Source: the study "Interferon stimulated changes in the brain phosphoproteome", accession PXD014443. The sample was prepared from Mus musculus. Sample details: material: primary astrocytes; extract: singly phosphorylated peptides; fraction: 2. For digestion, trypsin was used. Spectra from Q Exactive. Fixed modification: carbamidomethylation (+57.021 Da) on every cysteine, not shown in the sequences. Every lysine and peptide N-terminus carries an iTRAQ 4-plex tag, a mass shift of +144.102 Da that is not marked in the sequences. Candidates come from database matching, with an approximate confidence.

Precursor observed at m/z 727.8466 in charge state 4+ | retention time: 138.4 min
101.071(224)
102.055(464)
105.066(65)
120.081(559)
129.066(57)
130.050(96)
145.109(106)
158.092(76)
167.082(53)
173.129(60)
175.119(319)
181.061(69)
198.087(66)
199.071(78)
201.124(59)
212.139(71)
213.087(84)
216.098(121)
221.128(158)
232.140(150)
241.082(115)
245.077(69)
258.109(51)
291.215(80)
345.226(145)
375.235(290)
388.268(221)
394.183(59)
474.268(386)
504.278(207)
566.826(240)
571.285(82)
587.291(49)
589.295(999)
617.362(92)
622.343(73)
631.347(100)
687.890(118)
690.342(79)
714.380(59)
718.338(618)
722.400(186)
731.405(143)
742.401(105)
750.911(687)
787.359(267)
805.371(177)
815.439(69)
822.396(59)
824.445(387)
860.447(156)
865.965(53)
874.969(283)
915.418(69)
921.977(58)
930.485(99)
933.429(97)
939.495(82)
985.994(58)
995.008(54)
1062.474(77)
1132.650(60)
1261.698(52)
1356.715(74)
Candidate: SLEDESQETFGS(ph)LEKENLESLR
Confidence: 99%
Mass error: -2.0 ppm; Bonds covered: 17 of 21; Residues whose order the peaks leave open: T9-S12, S20-L21
Peak annotations: 101.07 Q immonium; 102.06 E immonium; 120.08 F immonium; 145.11 cleaved tag; 158.09 y1-NH3; 173.13 internal-SL-CO; 175.12 y1; 198.09 internal-SQ-H2O; 201.12 internal-SL; 216.10 internal-SQ; 232.14 b1; 245.08 internal-ED; 258.11 internal-QE; 345.23 b2; 375.24 y3; 474.27 b3; 504.28 y4; 566.83 y8^2; 571.29 b4-H2O; 589.30 b4; 617.36 y5; 622.34 y9-H2O^2; 631.35 y9^2; 687.89 y10^2; 690.34 a5; 714.38 y6-NH3; 718.34 b5; 722.40 y11-H3PO4^2; 731.41 y6; 750.91 y12-H3PO4^2; 787.36 b6-H2O; 805.37 b6; 824.45 y13-H3PO4^2; 860.45 y7; 874.97 y14-H3PO4^2; 915.42 b7-H2O; 933.43 b7; 939.50 y15-H3PO4^2; 1062.47 b8; 1132.65 y8; 1261.70 y9